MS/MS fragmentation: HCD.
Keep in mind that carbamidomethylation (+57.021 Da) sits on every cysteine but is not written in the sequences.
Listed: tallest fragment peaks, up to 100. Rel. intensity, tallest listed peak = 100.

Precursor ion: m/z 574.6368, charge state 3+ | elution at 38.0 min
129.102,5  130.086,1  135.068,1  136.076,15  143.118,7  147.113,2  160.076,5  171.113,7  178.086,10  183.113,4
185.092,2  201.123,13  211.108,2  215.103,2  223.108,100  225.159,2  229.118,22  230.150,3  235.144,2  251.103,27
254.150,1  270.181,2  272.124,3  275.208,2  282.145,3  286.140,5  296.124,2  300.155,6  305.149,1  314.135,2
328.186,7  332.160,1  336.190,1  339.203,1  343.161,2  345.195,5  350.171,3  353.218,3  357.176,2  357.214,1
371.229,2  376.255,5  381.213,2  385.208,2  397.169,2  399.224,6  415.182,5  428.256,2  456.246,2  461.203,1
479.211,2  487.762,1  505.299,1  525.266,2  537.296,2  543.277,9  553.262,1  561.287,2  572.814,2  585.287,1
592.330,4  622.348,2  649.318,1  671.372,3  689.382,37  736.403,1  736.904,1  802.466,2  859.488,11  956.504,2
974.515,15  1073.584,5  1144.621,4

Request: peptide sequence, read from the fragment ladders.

The precursor, m/z 574.6368 with charge state 3+, has neutral mass 1720.889 Da.

Beginning at water plus a proton (19.018), read the y ions from the C-terminus:
y1 147.113: +128.095 = K
y2 275.208: +128.095 = K
y3 376.255: +101.047 = T
y4 505.299: +129.044 = E
y5 592.330: +87.031 = S
y6 689.382: +97.052 = P
y7 802.466: +113.084 = L/I
y8 859.488: +57.022 = G
y9 974.515: +115.027 = D
y10 1073.584: +99.069 = V
y11 1144.621: +71.037 = A
From the final y ion to the whole peptide (MH+): 577.27 = unidentified residues

b series | from N-terminus | start H+ (1.007):
b2 251.103: +250.096 = tentatively S + Y, order unknown
b3 350.171: +99.068 = V
b4 479.211: +129.040 = E
b6 649.318: +170.107 = tentatively A + V, or G + L/I, order unknown

Given the precursor mass, the b ion at 479.211 and the y ion at 1144.621 break bonds that are 99.07 apart: V

From these steps alone: [gap 250.096]VEVAVDGLPSETKK. Leu and Ile weigh the same, so both are written L.

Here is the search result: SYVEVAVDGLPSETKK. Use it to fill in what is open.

- SY: calculated 250.095, observed 250.096
Peptide mass: 1720.888 Da (calculated).

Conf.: firm, 99%
Ions assigned: 129.102 [y1-H2O], 130.086 [y1-NH3], 136.076 [imm(Y)], 143.118 [internal VA-CO], 147.113 [y1], 171.113 [internal VA], 185.092 [internal PS], 201.123 [internal VE-CO], 211.108 [internal VE-H2O], 215.103 [internal VD], 223.108 [a2], 229.118 [internal VE], 230.150 [internal TK], 251.103 [b2], 270.181 [internal VAV], 272.124 [internal VDG], 275.208 [y2], 282.145 [internal EVA-H2O], 286.140 [internal AVD], 296.124 [internal PSE-H2O], 300.155 [internal EVA], 314.135 [internal PSE], 328.186 [internal VEV], 332.160 [b3-H2O], 336.190 [y6-H2O++], 343.161 [internal AVDG], 345.195 [y6++], 350.171 [b3], 376.255 [y3], 385.208 [internal VAVD], 399.224 [internal VEVA], 415.182 [internal PSET], 461.203 [b4-H2O], 479.211 [b4], 487.762 [y9++], 505.299 [y4], 537.296 [y10++], 543.277 [internal PSETK], 572.814 [y11++], 592.330 [y5], 622.348 [y12++], 649.318 [b6], 671.372 [y6-H2O], 689.382 [y6], 736.403 [y14++], 736.904 [y14++ iso1], 802.466 [y7], 859.488 [y8], 956.504 [y9-H2O], 974.515 [y9], 1073.584 [y10], 1144.621 [y11]